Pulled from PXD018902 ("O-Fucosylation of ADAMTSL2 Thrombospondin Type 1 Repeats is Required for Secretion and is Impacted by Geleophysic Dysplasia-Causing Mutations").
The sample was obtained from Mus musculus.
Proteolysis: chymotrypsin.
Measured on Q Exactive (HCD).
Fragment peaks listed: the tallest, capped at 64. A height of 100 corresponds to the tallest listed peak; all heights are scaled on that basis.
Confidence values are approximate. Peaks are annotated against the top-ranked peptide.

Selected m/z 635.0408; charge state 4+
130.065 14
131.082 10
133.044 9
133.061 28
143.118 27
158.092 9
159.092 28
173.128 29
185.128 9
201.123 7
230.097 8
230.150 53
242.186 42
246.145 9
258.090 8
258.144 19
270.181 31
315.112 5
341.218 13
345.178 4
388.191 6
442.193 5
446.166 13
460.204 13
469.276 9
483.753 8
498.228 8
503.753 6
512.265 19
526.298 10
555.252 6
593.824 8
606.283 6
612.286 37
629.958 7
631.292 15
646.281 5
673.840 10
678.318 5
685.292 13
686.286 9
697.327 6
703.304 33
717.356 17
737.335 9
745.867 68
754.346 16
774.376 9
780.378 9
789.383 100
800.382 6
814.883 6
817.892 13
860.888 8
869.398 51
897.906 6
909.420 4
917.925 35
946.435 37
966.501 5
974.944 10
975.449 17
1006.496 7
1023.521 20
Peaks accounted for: 593.824 = y10++, 673.840 = y11++ +C[+57.0215], 717.356 = y12++ +S, 745.867 = y13++ +G, 789.383 = y14++ +S, 869.398 = y15++ +C[+57.0215], 917.925 = y16++ +P, 612.286 = y16+++, 946.435 = y17++ +G, 631.292 = y17+++, 258.144 = b2 +[+57.0215]-TV, 345.178 = b3 +S, 460.204 = b4 +D, 646.281 = b5 +W, 703.304 = b6 +G, 780.378 = y14-H2O++, 860.888 = y15-NH3++, 442.193 = b4-H2O, 685.292 = b6-H2O, 131.082 = a1, 230.150 = a2, 230.097 = internal PC[+57.0215]-CO, 258.090 = internal PC[+57.0215], 315.112 = internal GPC[+57.0215], 446.166 = internal SDWG, 133.044 = imm(C(cam)), 159.092 = imm(W)
Rank 1: [+57.0215]-TVSDWGPC[+57.0215]SGSC[+57.0215]GQGRTIRHVY
Probability: 0.65
Neutral mass: 2536.134 Da